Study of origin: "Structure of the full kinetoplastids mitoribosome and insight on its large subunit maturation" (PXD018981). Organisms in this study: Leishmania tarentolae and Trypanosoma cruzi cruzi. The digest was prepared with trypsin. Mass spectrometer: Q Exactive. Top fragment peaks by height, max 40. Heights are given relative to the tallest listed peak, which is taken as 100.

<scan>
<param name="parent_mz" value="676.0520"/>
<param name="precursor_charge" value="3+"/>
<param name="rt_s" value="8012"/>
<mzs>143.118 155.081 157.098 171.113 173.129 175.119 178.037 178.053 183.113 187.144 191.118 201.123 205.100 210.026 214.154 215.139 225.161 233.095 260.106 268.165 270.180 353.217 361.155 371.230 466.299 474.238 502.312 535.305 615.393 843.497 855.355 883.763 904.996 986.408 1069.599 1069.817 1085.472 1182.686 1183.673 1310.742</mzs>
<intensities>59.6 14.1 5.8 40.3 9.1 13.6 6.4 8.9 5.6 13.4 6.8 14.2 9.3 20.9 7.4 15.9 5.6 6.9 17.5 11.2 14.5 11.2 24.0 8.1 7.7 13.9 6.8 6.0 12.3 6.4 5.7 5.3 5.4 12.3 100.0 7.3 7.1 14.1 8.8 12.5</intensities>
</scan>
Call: GIVTLTMQLPEEVLAQKR [0.99]
Molecular formula: C89H156N24O27S; Precursor error: +2.4 ppm; From protein: Large ribosomal subunit protein uL29m (LtaPh_0402500, A0A640K7U3); Protein's organism: Leishmania tarentolae; Precursor neutral mass: 2025.134 Da
Peak annotations:
143.118 a2
171.113 b2
173.129 internal VT-CO
175.119 y1
183.113 internal VT-H2O
187.144 internal TL-CO
201.123 internal VT
205.100 internal TM-CO
215.139 internal TL
233.095 internal TM
260.106 internal MQ
270.180 b3
353.217 b4-H2O
361.155 internal TMQ
371.230 b4
466.299 b5-H2O
474.238 internal LTMQ
502.312 y4
535.305 y9^2
615.393 y5
843.497 y7
1069.599 y9
1182.686 y10
1310.742 y11